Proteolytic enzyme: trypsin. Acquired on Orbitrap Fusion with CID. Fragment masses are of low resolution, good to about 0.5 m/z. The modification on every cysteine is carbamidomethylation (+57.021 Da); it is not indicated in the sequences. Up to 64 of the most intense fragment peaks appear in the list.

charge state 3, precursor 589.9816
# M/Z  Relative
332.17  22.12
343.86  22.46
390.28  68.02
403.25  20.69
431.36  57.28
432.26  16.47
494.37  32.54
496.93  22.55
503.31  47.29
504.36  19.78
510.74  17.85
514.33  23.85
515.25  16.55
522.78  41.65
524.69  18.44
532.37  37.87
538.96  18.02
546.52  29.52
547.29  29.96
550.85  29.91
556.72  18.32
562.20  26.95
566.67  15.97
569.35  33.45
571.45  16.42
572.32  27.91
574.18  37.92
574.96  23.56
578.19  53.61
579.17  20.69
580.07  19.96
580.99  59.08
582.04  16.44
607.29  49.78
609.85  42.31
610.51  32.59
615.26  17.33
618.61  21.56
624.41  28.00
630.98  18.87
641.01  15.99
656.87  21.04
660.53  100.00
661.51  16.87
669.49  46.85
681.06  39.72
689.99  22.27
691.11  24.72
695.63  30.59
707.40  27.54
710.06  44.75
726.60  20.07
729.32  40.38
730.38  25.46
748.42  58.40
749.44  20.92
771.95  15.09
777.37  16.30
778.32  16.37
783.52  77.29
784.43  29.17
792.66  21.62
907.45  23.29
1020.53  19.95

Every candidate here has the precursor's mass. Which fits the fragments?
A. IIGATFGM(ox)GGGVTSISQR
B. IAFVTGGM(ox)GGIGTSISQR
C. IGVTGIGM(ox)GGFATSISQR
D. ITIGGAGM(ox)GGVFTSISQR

Option B.

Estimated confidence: 99%
Annotated peaks: [(332.17, "b3"), (390.28, "y3"), (431.36, "b4"), (432.26, "b4 iso1"), (503.31, "y4"), (504.36, "y4 iso1"), (510.74, "b11^2+"), (514.33, "b5-H2O"), (532.37, "b5"), (580.99, "b13-H2O^2+"), (669.49, "y14^2+"), (681.06, "b15-H2O^2+"), (689.99, "b15^2+"), (748.42, "y7"), (749.44, "y7 iso1"), (792.66, "y16^2+"), (907.45, "b10"), (1020.53, "b11")]